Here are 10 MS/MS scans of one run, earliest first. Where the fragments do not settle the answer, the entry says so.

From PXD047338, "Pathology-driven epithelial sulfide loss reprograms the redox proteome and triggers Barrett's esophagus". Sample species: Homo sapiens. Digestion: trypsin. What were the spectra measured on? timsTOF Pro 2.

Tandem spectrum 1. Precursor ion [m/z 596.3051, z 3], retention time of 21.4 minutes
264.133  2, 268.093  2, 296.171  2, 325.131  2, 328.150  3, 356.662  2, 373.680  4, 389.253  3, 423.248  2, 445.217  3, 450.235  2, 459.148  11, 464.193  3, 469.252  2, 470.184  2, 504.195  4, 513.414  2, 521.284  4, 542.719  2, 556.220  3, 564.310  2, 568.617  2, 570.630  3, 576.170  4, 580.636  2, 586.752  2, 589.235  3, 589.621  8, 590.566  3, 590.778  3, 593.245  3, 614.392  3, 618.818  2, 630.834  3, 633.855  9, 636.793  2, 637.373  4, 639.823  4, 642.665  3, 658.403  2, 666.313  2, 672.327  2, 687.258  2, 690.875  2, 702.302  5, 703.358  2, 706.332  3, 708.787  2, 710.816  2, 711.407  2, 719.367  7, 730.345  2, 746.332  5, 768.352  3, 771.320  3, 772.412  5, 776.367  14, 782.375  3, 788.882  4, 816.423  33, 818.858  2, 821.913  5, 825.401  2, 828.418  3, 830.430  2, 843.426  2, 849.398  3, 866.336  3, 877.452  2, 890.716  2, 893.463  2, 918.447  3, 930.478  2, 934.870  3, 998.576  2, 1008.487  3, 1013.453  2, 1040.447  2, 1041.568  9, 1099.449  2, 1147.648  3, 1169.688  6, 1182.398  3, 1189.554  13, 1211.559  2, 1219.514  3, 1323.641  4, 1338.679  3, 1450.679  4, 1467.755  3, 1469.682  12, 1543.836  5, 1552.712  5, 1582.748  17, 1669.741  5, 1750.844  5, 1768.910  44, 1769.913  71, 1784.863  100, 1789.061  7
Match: QDYNPKPKPSNEITR, probability 90%
Modified residues: none; Mass error: -4.2 ppm; Measured neutral mass: 1785.893 Da
Fragment ions:
ion	m/z
y7	816.42
y11^2	633.86
y9	1041.57
y6	719.37
y13	1543.84
b6	746.33
y13^2	772.41
y9^2	521.28
b6^2	373.68
y3	389.25
b7-H2O	825.40
y12^2	690.88

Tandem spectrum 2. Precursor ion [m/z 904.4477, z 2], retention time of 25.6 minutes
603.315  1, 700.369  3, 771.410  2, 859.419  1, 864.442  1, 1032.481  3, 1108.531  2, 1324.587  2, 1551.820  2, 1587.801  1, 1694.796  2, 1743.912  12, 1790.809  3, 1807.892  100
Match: LKEIYENM[Oxidation]APGENKR, probability 90%
Modified residues: oxidation on M8; Mass error: -7.0 ppm; Measured neutral mass: 1806.881 Da
Fragment ions:
ion	m/z
p	1807.89
y9	1032.48
y6	700.37
y14	1694.80
y7	771.41
b9	1108.53
y11	1324.59
y5	603.32

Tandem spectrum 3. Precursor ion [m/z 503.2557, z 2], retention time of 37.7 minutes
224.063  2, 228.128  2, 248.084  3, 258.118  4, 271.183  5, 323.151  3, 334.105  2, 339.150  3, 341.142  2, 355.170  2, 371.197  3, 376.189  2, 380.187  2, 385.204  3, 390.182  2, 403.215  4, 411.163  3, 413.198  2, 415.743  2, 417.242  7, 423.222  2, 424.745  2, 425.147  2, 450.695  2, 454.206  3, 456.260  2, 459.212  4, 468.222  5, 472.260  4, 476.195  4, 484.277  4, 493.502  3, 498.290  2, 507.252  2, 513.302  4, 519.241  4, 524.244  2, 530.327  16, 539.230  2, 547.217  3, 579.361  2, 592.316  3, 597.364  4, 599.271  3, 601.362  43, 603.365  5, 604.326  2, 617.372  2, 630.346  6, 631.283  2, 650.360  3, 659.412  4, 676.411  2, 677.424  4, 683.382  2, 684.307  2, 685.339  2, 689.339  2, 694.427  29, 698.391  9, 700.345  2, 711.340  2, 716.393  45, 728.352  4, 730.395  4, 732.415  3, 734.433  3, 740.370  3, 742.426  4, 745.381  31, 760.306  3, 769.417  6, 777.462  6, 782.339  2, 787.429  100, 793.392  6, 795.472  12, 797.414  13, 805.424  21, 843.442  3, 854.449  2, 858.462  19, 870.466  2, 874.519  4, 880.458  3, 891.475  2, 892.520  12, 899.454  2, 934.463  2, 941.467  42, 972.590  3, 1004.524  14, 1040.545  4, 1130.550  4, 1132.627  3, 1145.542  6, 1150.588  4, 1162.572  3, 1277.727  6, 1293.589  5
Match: AM[Oxidation]ADALLER, probability 99%
Modified residues: oxidation on M2; Mass error: +0.8 ppm; Measured neutral mass: 1004.497 Da
Fragment ions:
ion	m/z
y7	787.43
y6	716.39
y5	601.36
y4	530.33
y6-H2O	698.39
y3	417.24
y7-H2O	769.42
y4-NH3	513.30
y8	934.46
b4-CH4SO	341.14
y8-CH4SO	870.47
int(M[Oxidation]AD)	334.11

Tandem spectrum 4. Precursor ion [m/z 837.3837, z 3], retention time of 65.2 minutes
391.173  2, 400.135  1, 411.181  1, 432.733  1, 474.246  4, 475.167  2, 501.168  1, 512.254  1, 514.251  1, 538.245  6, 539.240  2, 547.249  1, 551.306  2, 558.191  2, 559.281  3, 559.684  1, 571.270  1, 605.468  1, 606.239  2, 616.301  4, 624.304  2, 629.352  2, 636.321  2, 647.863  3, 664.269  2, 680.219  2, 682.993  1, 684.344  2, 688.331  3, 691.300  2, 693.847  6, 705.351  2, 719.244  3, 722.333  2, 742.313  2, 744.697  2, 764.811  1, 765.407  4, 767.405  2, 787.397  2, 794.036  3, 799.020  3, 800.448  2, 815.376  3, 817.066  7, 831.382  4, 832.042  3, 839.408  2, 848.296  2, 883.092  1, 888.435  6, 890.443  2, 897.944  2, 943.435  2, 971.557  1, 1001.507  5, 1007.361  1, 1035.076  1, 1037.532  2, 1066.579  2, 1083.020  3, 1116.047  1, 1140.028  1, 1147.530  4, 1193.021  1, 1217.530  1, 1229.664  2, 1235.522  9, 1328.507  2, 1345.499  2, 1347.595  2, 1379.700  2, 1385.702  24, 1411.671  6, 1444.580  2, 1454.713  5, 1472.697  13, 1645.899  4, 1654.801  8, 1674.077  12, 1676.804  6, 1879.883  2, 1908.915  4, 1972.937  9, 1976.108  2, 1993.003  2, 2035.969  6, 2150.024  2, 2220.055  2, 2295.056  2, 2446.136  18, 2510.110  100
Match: DTEEEDFHVDQVTTVKVPM[Oxidation]M[Oxidation]K, probability 90%
Modified residues: oxidation on M19 and oxidation on M20; Mass error: -2.4 ppm; Measured neutral mass: 2509.129 Da
Fragment ions:
ion	m/z
b17	1972.94
y17	2035.97
y4	538.25
y6	765.41
p-H2O^3	831.38
y19^2	1147.53
y18^2	1083.02
b6	719.24
b4	475.17
b12	1444.58
b7-H2O	848.30
y9	1066.58
b11-H2O^2	664.27
b11	1345.50
b11-NH3	1328.51
b13-NH3^2	764.81
y7^2	432.73

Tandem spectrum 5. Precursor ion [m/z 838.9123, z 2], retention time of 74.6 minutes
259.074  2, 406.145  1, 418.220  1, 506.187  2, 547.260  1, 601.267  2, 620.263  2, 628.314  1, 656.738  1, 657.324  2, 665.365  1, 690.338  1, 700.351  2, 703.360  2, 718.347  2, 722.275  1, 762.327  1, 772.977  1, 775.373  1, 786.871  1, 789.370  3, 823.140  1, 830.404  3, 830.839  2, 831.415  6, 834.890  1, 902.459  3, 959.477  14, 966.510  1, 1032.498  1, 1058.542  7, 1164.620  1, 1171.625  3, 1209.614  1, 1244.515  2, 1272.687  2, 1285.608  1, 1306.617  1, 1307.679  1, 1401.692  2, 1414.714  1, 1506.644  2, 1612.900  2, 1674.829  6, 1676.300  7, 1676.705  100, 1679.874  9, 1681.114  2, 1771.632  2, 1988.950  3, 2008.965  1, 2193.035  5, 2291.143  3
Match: M[Oxidation]QETLVGLELENER, probability 90%
Modified residues: oxidation on M1; Mass error: +0.8 ppm; Measured neutral mass: 1675.810 Da
Fragment ions:
ion	m/z
y8	959.48
y9	1058.54
y7	902.46
y6	789.37
p-NH3^2	830.40
y10	1171.63
b6	718.35
b5-H2O	601.27
b2-NH3	259.07
b4	506.19
y11	1272.69
b7	775.37

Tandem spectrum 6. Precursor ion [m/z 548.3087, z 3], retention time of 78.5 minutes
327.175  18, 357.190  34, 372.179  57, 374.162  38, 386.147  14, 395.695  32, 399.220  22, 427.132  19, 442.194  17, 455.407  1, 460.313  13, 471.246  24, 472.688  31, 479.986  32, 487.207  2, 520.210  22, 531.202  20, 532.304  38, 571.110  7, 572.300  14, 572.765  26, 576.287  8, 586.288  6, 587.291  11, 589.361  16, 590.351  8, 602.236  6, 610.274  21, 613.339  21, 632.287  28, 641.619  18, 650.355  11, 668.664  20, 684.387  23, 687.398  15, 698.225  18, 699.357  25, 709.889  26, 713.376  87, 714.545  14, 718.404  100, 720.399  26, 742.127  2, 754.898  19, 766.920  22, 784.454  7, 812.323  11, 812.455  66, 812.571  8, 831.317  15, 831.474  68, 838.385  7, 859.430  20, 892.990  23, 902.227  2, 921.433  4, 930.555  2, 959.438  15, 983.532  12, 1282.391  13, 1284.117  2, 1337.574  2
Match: LIKGDGEVLEEIVTK, probability 90%
Modified residues: none; Mass error: -8.9 ppm; Measured neutral mass: 1641.904 Da
Fragment ions:
ion	m/z
y6	718.40
b7	713.38
y7	831.47
b8	812.46
int(LEE)	372.18
b7^2	357.19
int(EVLE)	471.25
y5	589.36
y4	460.31
a8	784.45
y8	930.56

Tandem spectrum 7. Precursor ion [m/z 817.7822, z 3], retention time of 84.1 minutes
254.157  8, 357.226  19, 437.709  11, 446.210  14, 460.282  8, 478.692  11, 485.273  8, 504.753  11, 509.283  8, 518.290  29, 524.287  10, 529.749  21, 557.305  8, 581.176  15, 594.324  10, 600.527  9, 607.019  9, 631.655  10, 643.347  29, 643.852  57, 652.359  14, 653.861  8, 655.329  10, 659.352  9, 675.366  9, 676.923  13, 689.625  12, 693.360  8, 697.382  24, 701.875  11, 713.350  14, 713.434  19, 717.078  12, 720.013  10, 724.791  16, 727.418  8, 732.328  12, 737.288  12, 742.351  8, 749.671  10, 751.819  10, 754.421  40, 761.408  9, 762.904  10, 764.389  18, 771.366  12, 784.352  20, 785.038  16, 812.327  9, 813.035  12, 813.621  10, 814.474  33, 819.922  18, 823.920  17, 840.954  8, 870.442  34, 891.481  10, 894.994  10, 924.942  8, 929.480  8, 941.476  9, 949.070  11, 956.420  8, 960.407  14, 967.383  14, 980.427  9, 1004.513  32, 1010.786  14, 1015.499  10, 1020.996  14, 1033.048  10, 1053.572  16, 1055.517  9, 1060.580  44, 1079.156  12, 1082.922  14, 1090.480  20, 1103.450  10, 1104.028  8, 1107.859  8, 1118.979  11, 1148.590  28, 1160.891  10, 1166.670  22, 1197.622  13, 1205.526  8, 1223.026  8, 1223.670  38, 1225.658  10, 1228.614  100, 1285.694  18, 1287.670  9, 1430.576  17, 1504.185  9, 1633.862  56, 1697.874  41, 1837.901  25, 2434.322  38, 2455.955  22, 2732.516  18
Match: RPASTAGLPTTLGPAM[Oxidation]VTPGVATIR, probability 90%
Modified residues: oxidation on M16; Mass error: -2.8 ppm; Measured neutral mass: 2450.325 Da
Fragment ions:
ion	m/z
y10	1060.58
b8	754.42
b13	1223.67
y8	814.47
b11-H2O^2	518.29
y13^2	643.35
b12	1166.67
y7	713.43
y13	1285.69
b11	1053.57
b14-NH3^2	652.36
y11-H2O^2	557.31
y17-NH3^2	840.95
y4	460.28
b2	254.16

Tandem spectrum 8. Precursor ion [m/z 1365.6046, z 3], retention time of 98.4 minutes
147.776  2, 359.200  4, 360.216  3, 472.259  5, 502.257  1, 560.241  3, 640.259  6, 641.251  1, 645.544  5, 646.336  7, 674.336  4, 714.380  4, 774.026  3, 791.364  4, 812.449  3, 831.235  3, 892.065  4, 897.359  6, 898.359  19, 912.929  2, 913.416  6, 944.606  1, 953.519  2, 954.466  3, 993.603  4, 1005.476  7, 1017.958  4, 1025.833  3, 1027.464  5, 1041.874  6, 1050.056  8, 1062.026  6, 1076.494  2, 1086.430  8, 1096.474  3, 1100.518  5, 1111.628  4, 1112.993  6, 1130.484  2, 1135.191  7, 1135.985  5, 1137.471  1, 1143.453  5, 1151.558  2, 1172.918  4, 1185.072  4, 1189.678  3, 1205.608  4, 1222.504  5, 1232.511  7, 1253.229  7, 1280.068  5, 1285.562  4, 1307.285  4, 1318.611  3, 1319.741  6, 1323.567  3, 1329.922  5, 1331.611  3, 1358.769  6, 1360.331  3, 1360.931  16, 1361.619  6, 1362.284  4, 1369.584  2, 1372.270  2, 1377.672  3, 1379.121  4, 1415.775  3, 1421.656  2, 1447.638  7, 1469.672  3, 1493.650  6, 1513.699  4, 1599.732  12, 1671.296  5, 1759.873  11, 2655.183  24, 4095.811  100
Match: M[Oxidation]YTDIQEPM[Oxidation]LNAAQEQFGGNPFASVGSSSSSGEGTQPSR, probability 60%
Measured neutral mass: 4093.792 Da
Fragment ions:
ion	m/z
b24-H2O	2655.18
y32^2	1599.73
y10	1005.48
b13-NH3	1493.65
b5	640.26
b7	897.36
y23^2	1100.52
y3	359.20
y22-H2O^2	1017.96
y14	1323.57
y19^2	912.93

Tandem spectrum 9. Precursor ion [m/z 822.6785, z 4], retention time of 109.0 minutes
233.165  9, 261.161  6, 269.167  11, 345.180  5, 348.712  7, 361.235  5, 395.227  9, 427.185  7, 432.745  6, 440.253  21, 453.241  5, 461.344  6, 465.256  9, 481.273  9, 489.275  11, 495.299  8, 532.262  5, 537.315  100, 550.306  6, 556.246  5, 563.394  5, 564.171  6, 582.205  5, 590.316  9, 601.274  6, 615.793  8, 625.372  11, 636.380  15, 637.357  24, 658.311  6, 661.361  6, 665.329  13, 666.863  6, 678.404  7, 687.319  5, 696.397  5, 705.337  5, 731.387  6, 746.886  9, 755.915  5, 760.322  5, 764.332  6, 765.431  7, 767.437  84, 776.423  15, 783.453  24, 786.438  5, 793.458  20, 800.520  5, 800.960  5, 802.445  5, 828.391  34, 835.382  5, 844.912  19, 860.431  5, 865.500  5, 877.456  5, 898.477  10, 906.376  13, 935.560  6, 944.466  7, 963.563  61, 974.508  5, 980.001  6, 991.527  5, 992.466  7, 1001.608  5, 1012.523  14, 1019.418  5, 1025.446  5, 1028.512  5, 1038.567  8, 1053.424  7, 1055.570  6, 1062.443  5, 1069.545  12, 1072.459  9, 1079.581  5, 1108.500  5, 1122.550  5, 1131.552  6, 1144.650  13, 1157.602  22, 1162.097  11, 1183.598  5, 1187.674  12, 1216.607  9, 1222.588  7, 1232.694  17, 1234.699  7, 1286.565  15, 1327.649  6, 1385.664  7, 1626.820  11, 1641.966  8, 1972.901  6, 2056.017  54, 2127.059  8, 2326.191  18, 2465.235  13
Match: KPAAGLSAAPVPTAPAAGAPLM[Oxidation]DFGNDFVPPAPR, probability 99%
Modified residues: oxidation on M22; Mass error: +1.2 ppm; Measured neutral mass: 3286.685 Da
Fragment ions:
ion	m/z
y5	537.32
b9	767.44
b11	963.56
y20	2056.02
y7	783.45
y4	440.25
y15^2	844.91
b14	1232.69
y6	636.38
y9	1012.52
b13-NH3	1144.65
y10	1069.55
b7	625.37
y8	898.48
int(PVPT)	395.23
y11	1216.61
y21	2127.06
b8-H2O	678.40
b8^2	348.71
y18^2	944.47
b6-NH3^2	261.16
b10^2	432.75
b8	696.40
b18-H2O^2	755.92
y20^2	1028.51
Probable second peptide in the scan: IFVEESIYDEFVR (2+, m/z 823.41): b4 489.28, y5 665.33, y6 828.39, y11 1385.66

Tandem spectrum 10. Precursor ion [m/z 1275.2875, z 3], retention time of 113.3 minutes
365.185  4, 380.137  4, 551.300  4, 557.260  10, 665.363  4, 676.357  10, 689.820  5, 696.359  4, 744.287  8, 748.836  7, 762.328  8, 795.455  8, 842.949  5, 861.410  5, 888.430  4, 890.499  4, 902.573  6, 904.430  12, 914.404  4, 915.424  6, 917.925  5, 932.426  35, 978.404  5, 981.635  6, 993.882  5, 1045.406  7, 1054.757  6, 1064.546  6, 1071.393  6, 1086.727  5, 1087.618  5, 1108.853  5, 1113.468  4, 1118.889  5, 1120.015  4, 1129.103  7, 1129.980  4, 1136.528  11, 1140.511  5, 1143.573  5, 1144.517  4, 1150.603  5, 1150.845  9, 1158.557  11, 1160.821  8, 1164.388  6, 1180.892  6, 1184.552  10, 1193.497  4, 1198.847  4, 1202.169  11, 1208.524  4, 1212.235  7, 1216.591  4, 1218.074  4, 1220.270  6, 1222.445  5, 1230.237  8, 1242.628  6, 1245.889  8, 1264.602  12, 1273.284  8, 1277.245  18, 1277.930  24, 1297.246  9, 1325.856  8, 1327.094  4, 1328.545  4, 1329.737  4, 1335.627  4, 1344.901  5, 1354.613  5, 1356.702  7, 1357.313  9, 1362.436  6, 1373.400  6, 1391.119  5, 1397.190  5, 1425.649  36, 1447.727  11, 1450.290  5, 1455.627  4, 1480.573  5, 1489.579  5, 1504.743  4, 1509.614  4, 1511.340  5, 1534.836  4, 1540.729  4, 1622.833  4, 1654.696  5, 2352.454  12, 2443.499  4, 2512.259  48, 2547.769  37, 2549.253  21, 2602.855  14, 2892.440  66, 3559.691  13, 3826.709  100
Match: ENSGSSSIGIPIAVPTPSPPTIGPAAPGSAPGSQYGTM[Oxidation]TR, probability 50% or WPSVSSLDSALESSPSLHSPADPSHLSPPASSPRPSR via the M+1 peak, probability 15%
Measured neutral mass: 3822.841 Da
Fragment ions, assuming the first:
ion	m/z
y30	2892.44
y26	2512.26
y14	1425.65
b10	932.43
y13-CH4SO	1264.60
y11	1184.55
y10^2	557.26
b8	762.33
y15^2	748.84
y18^2	861.41
y19^2	917.93
b10-H2O	914.40
y34-H2O^2	1622.83